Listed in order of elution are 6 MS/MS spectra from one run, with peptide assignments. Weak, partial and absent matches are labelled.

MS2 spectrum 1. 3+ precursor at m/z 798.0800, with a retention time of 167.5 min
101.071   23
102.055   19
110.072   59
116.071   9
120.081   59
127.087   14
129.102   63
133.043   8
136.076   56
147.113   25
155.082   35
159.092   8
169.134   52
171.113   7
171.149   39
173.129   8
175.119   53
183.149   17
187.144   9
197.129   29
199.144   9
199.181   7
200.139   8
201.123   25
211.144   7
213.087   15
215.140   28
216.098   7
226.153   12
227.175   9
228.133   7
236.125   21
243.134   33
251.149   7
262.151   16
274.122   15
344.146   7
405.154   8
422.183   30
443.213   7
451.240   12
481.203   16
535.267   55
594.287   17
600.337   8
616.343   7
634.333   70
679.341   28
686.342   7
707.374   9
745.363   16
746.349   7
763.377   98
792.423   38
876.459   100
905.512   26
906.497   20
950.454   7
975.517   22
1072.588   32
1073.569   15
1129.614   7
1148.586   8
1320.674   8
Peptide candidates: {"VVDEVHLIGGEN[+0.9840]GPVLEVIC[+57.0215]SR": "strong, 95%", "VVDEVHLIGGENGPVLEVIC[+57.0215]SR with an M+1 precursor": "very weak, 5%"}
The 1 Da shift has two readings: isotope or deamidation.
Molecular formula: C103H170N28O35S; Matched intensity: 68%; Taxon: Homo sapiens; Order not fixed by the main ion series: D3-E4, V5-H6, G9-E11
What each peak is for the leading candidate:
101.071   23 <?>
102.055   19 <immonium E>
110.072   59 <immonium H>
116.071   9 <?>
120.081   59 <?>
127.087   14 <int. GP-28>
129.102   63 <?>
133.043   8 <immonium C(cam)>
136.076   56 <?>
147.113   25 <?>
155.082   35 <int. GP>
159.092   8 <?>
169.134   52 <int. PV-28>
171.113   7 <int. IG>
171.149   39 <a2>
173.129   8 <?>
175.119   53 <y1>
183.149   17 <?>
187.144   9 <?>
197.129   29 <int. PV>
199.144   9 <b2>
199.181   7 <int. LI-28>
200.139   8 <?>
201.123   25 <?>
211.144   7 <?>
213.087   15 <?>
215.140   28 <int. LE-28>
216.098   7 <?>
226.153   12 <?>
227.175   9 <int. LI>
228.133   7 <int. IGG>
236.125   21 <?>
243.134   33 <int. LE>
251.149   7 <int. HL>
262.151   16 <y2>
274.122   15 <int. IC[+57.0215]>
344.146   7 <int. VDE>
405.154   8 <y3-17>
422.183   30 <y3>
443.213   7 <b4>
451.240   12 <?>
481.203   16 <int. DEVH>
535.267   55 <y4>
594.287   17 <?>
600.337   8 <?>
616.343   7 <?>
634.333   70 <y5>
679.341   28 <b6>
686.342   7 <?>
707.374   9 <?>
745.363   16 <y6-18>
746.349   7 <y6-17>
763.377   98 <y6>
792.423   38 <b7>
876.459   100 <y7>
905.512   26 <b8>
906.497   20 <?>
950.454   7 <?>
975.517   22 <y8>
1072.588   32 <y9>
1073.569   15 <?>
1129.614   7 <y10>
1148.586   8 <b11>
1320.674   8 <?>

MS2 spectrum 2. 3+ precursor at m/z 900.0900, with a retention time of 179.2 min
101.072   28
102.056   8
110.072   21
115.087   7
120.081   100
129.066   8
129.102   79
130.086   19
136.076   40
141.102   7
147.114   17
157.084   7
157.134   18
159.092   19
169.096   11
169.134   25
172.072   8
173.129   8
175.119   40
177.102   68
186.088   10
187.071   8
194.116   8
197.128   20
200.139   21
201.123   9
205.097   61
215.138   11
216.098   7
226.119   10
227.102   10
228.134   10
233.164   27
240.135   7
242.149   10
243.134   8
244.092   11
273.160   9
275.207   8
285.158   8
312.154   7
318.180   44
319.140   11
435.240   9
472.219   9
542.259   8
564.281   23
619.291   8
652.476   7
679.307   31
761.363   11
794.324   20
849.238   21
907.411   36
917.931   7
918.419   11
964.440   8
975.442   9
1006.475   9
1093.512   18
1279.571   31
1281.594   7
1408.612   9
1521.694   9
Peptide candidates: {"GFLFGNIN[+0.9840]GAGQLEGESVLDDEC[+57.0215]KK": "moderate, 80%", "GFLFGNINGAGQ[+0.9840]LEGESVLDDEC[+57.0215]KK": "very weak, 15%"}
The doubt is over which residue is modified.
Taxon: Homo sapiens
What each peak is for the leading candidate:
101.072   28 <immonium Q>
102.056   8 <immonium E>
110.072   21 <?>
115.087   7 <?>
120.081   100 <immonium F>
129.066   8 <int. GA>
129.102   79 <y1-18>
130.086   19 <y1-17>
136.076   40 <?>
141.102   7 <?>
147.114   17 <y1>
157.084   7 <?>
157.134   18 <?>
159.092   19 <?>
169.096   11 <?>
169.134   25 <?>
172.072   8 <int. GN>
173.129   8 <?>
175.119   40 <?>
177.102   68 <a2>
186.088   10 <int. GQ>
187.071   8 <int. EG>
194.116   8 <?>
197.128   20 <?>
200.139   21 <int. NI-28>
201.123   9 <?>
205.097   61 <b2>
215.138   11 <int. LE-28>
216.098   7 <?>
226.119   10 <?>
227.102   10 <?>
228.134   10 <int. NI>
233.164   27 <?>
240.135   7 <?>
242.149   10 <int. QL>
243.134   8 <int. LE>
244.092   11 <int. N[+0.9840]GA>
273.160   9 <?>
275.207   8 <y2>
285.158   8 <int. GNI>
312.154   7 <?>
318.180   44 <b3>
319.140   11 <int. FGN>
435.240   9 <y3>
472.219   9 <?>
542.259   8 <?>
564.281   23 <y4>
619.291   8 <b6-17>
652.476   7 <?>
679.307   31 <y5>
761.363   11 <y13(2+)>
794.324   20 <y6>
849.238   21 <?>
907.411   36 <y7>
917.931   7 <y17(2+)>
918.419   11 <?>
964.440   8 <?>
975.442   9 <y18(2+)>
1006.475   9 <y8>
1093.512   18 <y9>
1279.571   31 <y11>
1281.594   7 <?>
1408.612   9 <y12>
1521.694   9 <y13>

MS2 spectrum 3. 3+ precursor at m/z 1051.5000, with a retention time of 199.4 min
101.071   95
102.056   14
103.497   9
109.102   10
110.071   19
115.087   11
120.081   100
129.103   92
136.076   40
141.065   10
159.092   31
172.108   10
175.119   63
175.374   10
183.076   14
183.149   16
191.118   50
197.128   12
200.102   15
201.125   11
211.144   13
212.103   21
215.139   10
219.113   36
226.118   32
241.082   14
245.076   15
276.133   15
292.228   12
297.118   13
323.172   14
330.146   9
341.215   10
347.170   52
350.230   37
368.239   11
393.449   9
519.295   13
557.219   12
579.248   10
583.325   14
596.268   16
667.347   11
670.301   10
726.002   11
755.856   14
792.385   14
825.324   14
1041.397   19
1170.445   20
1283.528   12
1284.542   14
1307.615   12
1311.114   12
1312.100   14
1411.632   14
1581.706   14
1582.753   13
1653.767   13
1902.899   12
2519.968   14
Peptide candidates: {"AFQANPNSEEIWLAAVKLESENDEYER": "strong, 90%"}
Molecular formula: C138H206N36O49; Matched intensity: 57%; Taxon: Homo sapiens; Order not fixed by the main ion series: A1-F2, A4-N5, P6-A15, S20-E21, N22-D23, E24-E26
What each peak is:
101.071   95 <immonium Q>
102.056   14 <immonium E>
103.497   9 <?>
109.102   10 <?>
110.071   19 <?>
115.087   11 <?>
120.081   100 <immonium F>
129.103   92 <?>
136.076   40 <immonium Y>
141.065   10 <?>
159.092   31 <immonium W>
172.108   10 <int. QA-28>
175.119   63 <y1>
175.374   10 <?>
183.076   14 <?>
183.149   16 <?>
191.118   50 <a2>
197.128   12 <?>
200.102   15 <int. QA>
201.125   11 <?>
211.144   13 <?>
212.103   21 <int. NP>
215.139   10 <?>
219.113   36 <b2>
226.118   32 <?>
241.082   14 <?>
245.076   15 <int. DE>
276.133   15 <int. FQ>
292.228   12 <?>
297.118   13 <?>
323.172   14 <?>
330.146   9 <b3-17>
341.215   10 <?>
347.170   52 <b3>
350.230   37 <?>
368.239   11 <?>
393.449   9 <?>
519.295   13 <?>
557.219   12 <int. PNSEE>
579.248   10 <y4-17>
583.325   14 <?>
596.268   16 <y4>
667.347   11 <?>
670.301   10 <int. PNSEEI>
726.002   11 <?>
755.856   14 <y12(2+)>
792.385   14 <?>
825.324   14 <y6>
1041.397   19 <y8>
1170.445   20 <y9>
1283.528   12 <y10>
1284.542   14 <y10 isotope>
1307.615   12 <?>
1311.114   12 <y22(2+)>
1312.100   14 <?>
1411.632   14 <y11>
1581.706   14 <?>
1582.753   13 <?>
1653.767   13 <?>
1902.899   12 <?>
2519.968   14 <?>

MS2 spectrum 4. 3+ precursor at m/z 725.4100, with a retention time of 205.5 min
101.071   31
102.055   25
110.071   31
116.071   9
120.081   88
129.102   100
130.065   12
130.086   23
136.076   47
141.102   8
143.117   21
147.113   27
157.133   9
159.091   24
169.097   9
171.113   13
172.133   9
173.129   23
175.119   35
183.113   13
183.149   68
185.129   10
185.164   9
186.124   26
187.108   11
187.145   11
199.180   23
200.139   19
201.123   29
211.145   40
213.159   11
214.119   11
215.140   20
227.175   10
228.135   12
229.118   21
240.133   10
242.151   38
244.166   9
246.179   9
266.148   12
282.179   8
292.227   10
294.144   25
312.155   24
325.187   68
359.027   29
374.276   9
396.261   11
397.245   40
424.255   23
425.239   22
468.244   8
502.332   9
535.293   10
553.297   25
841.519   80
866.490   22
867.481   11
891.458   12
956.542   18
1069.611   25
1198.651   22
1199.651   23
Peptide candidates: {"[-17.0265]-QSLLQPLNVEIDPEIQKVK": "very strong, 99%"}
Molecular formula: C98H164N24O31; Matched intensity: 45%; Taxon: Homo sapiens; Order not fixed by the main ion series: Q1-L3, P6-V9, P13-I15
What each peak is:
101.071   31 <immonium Q>
102.055   25 <immonium E>
110.071   31 <?>
116.071   9 <?>
120.081   88 <?>
129.102   100 <y1-18>
130.065   12 <?>
130.086   23 <y1-17>
136.076   47 <?>
141.102   8 <?>
143.117   21 <?>
147.113   27 <y1>
157.133   9 <?>
159.091   24 <?>
169.097   9 <?>
171.113   13 <?>
172.133   9 <?>
173.129   23 <?>
175.119   35 <?>
183.113   13 <?>
183.149   68 <?>
185.129   10 <?>
185.164   9 <?>
186.124   26 <?>
187.108   11 <?>
187.145   11 <?>
199.180   23 <?>
200.139   19 <?>
201.123   29 <?>
211.145   40 <?>
213.159   11 <?>
214.119   11 <?>
215.140   20 <?>
227.175   10 <?>
228.135   12 <?>
229.118   21 <?>
240.133   10 <?>
242.151   38 <?>
244.166   9 <?>
246.179   9 <y2>
266.148   12 <?>
282.179   8 <?>
292.227   10 <?>
294.144   25 <b3-18>
312.155   24 <b3>
325.187   68 <int. PLN>
359.027   29 <?>
374.276   9 <y3>
396.261   11 <?>
397.245   40 <a4>
424.255   23 <int. PLNV>
425.239   22 <b4>
468.244   8 <int. PEIQ>
502.332   9 <y4>
535.293   10 <b5-18>
553.297   25 <b5>
841.519   80 <y7>
866.490   22 <y15-18(2+)>
867.481   11 <?>
891.458   12 <?>
956.542   18 <y8>
1069.611   25 <y9>
1198.651   22 <y10>
1199.651   23 <y10 isotope>

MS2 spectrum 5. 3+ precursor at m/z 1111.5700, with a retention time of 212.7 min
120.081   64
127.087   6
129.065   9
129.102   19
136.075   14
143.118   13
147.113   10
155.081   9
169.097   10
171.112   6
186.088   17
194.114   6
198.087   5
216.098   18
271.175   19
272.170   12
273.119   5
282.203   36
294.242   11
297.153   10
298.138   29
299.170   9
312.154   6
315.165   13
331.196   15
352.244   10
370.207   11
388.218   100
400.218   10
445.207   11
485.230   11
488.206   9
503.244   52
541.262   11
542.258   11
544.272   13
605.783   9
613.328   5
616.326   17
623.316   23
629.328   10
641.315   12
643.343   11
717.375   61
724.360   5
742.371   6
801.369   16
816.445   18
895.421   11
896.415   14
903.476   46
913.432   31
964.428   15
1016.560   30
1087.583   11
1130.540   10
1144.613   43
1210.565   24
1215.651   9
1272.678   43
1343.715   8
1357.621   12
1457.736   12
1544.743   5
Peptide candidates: {"PGLEGGTTGVSSEFIVNTLNAGSGALSVTIDGPSK": "strong, 90%"}
Molecular formula: C143H234N38O53; Matched intensity: 56%; Taxon: Homo sapiens; Order not fixed by the main ion series: P1-G2, L3-S23, P33-S34
What each peak is:
120.081   64 <immonium F>
127.087   6 <a2>
129.065   9 <int. AG>
129.102   19 <y1-18>
136.075   14 <?>
143.118   13 <int. GL-28>
147.113   10 <y1>
155.081   9 <b2>
169.097   10 <?>
171.112   6 <int. GL>
186.088   17 <int. NA>
194.114   6 <?>
198.087   5 <int. NT-18>
216.098   18 <int. NT>
271.175   19 <?>
272.170   12 <?>
273.119   5 <int. AGSG>
282.203   36 <?>
294.242   11 <?>
297.153   10 <int. VNT-18>
298.138   29 <?>
299.170   9 <int. LNA>
312.154   6 <?>
315.165   13 <int. VNT>
331.196   15 <y3>
352.244   10 <?>
370.207   11 <y4-18>
388.218   100 <y4>
400.218   10 <int. TLNA>
445.207   11 <?>
485.230   11 <y5-18>
488.206   9 <?>
503.244   52 <y5>
541.262   11 <?>
542.258   11 <?>
544.272   13 <?>
605.783   9 <?>
613.328   5 <?>
616.326   17 <y6>
623.316   23 <?>
629.328   10 <?>
641.315   12 <?>
643.343   11 <?>
717.375   61 <y7>
724.360   5 <?>
742.371   6 <?>
801.369   16 <?>
816.445   18 <y8>
895.421   11 <?>
896.415   14 <?>
903.476   46 <y9>
913.432   31 <?>
964.428   15 <?>
1016.560   30 <y10>
1087.583   11 <y11>
1130.540   10 <?>
1144.613   43 <y12>
1210.565   24 <?>
1215.651   9 <?>
1272.678   43 <?>
1343.715   8 <?>
1357.621   12 <?>
1457.736   12 <?>
1544.743   5 <?>

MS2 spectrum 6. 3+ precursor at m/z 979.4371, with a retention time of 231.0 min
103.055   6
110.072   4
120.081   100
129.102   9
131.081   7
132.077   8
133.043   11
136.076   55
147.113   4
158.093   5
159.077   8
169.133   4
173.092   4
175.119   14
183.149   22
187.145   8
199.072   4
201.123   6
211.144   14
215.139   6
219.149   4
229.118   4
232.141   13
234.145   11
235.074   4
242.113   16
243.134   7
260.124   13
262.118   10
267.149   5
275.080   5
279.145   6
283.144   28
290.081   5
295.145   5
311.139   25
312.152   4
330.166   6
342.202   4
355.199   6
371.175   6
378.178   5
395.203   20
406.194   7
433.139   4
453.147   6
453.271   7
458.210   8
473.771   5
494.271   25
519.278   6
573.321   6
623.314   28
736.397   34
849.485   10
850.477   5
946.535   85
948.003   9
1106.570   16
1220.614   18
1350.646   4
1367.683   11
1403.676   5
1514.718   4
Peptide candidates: {"SATIDTSM[+15.9949]FC[+57.0215]EYFFNC[+57.0215]PIIEVYGR": "very strong, 99%"}
Molecular formula: C131H190N30O41S3; Matched intensity: 87%; Taxon: Homo sapiens; Order not fixed by the main ion series: S1-A2, I4-F13
What each peak is:
103.055   6 <?>
110.072   4 <?>
120.081   100 <immonium F>
129.102   9 <?>
131.081   7 <a2>
132.077   8 <?>
133.043   11 <immonium C(cam)>
136.076   55 <immonium Y>
147.113   4 <?>
158.093   5 <y1-17>
159.077   8 <b2>
169.133   4 <?>
173.092   4 <int. AT>
175.119   14 <y1>
183.149   22 <int. PI-28>
187.145   8 <int. TI-28>
199.072   4 <?>
201.123   6 <int. ID-28>
211.144   14 <int. PI>
215.139   6 <int. TI>
219.149   4 <?>
229.118   4 <int. ID>
232.141   13 <y2>
234.145   11 <?>
235.074   4 <int. SM[+15.9949]>
242.113   16 <b3-18>
243.134   7 <int. IE>
260.124   13 <b3>
262.118   10 <int. FN>
267.149   5 <int. FF-28>
275.080   5 <int. NC[+57.0215]>
279.145   6 <?>
283.144   28 <int. YF-28>
290.081   5 <int. C[+57.0215]E>
295.145   5 <int. FF>
311.139   25 <int. YF>
312.152   4 <?>
330.166   6 <int. TID>
342.202   4 <int. IEV>
355.199   6 <b4-18>
371.175   6 <int. C[+57.0215]PI>
378.178   5 <y3-17>
395.203   20 <y3>
406.194   7 <?>
433.139   4 <?>
453.147   6 <int. C[+57.0215]EY>
453.271   7 <int. PIIE>
458.210   8 <int. YFF>
473.771   5 <y8(2+)>
494.271   25 <y4>
519.278   6 <?>
573.321   6 <?>
623.314   28 <y5>
736.397   34 <y6>
849.485   10 <y7>
850.477   5 <?>
946.535   85 <y8>
948.003   9 <?>
1106.570   16 <y9>
1220.614   18 <y10>
1350.646   4 <y11-17>
1367.683   11 <y11>
1403.676   5 <?>
1514.718   4 <?>

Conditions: The biological source of the sample is Homo sapiens. Experimental condition: material: peripheral blood mononuclear cells; treatment: inflammatory stimulation plus dexamethasone; extract: nuclear proteins; method: Q Exactive LC-MS/MS. MS/MS fragmentation: HCD.